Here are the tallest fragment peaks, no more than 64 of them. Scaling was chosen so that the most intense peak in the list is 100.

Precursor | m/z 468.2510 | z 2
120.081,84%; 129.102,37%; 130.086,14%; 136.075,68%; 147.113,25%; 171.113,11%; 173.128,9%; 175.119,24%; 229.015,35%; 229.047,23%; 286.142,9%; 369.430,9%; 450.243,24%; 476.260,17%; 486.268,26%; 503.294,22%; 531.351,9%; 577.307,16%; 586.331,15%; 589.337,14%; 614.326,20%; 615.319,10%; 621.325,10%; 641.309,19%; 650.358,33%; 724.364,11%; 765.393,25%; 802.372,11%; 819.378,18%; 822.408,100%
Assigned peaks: {"F immonium": 120.081, "b2": 171.113, "y1": 175.119, "b3": 286.142, "y4": 450.243, "b6-H2O": 615.319, "y6": 650.358, "y7": 765.393, "y8": 822.408}
Call: IGDSLFGAR
Confidence: very strong
Lower-ranked matches: none in contention
Modifications: none; Molecular formula: C41H66N12O13; Precursor mass error: +0.2 ppm; From protein: G-protein coupled receptor-associated sorting protein 1 (GPRASP1, Q5JY77); Position in protein: 464-472; Protein's organism: Homo sapiens

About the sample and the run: Organism: Homo sapiens. Conditions of this sample: material: frontal cortex; clinical group: Alzheimer's disease. Digestion was done with trypsin. Setup: Orbitrap Eclipse, HCD.